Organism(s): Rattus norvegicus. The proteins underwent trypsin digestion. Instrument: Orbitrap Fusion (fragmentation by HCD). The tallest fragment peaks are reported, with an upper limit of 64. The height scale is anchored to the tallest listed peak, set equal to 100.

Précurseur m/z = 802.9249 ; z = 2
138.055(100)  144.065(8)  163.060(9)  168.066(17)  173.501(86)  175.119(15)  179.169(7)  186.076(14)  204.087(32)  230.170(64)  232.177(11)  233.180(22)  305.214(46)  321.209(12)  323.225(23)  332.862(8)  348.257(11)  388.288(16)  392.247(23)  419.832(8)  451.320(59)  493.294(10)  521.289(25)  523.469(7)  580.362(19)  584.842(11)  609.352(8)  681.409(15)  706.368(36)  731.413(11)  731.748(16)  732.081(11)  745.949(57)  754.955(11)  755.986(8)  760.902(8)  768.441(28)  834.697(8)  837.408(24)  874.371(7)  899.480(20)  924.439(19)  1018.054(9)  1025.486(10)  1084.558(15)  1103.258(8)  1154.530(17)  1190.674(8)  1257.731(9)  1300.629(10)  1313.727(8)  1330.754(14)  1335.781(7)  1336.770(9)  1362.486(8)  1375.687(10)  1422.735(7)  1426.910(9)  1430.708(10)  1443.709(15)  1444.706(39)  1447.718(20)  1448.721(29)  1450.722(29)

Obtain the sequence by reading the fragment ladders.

The 2+ precursor ion, m/z 802.9249, has neutral mass 1603.835 Da.

y ladder, starting at 19.018 for water plus a proton, read from the C-terminus:
y1 451.320: +432.302 = K(+304.21)
y2 580.362: +129.042 = E
y3 681.409: +101.047 = T
y4 768.441: +87.032 = S
y5 899.480: +131.039 = M
y7 1084.558: +185.078 = a gap that fits A + N, or G + Q (order open)
From: last y ion; to: whole peptide (MH+); difference: 520.28 = a gap that fits D + T, or E + S, after taking off the terminal +304.21 (order open)

b-ion series, N-terminus onward, starting at 1.007 (a proton):
b1 392.247: +391.240 = S with the terminal +304.21
b2 521.289: +129.042 = E
b4 706.368: +185.079 = a gap that fits A + N, or G + Q (order open)
b5 837.408: +131.040 = M
b6 924.439: +87.031 = S
b7 1025.486: +101.047 = T
b8 1154.530: +129.044 = E
Spacing between the final b ion and MH+ minus water: 432.30 = K(+304.21)

From these steps alone: [TMTpro]-SE[185.079]MSTEK[TMTpro].

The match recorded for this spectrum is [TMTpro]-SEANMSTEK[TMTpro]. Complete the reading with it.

AN weighs 185.080, for the gap of 185.079.
Total: 1603.837 Da calculated, 1603.835 Da from the precursor.

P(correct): 99%
Annotation:
305.214 → intact tag
392.247 → b1
451.320 → y1
493.294 → a2
521.289 → b2
580.362 → y2
681.409 → y3
706.368 → b4
768.441 → y4
837.408 → b5
899.480 → y5
924.439 → b6
1025.486 → b7
1084.558 → y7
1154.530 → b8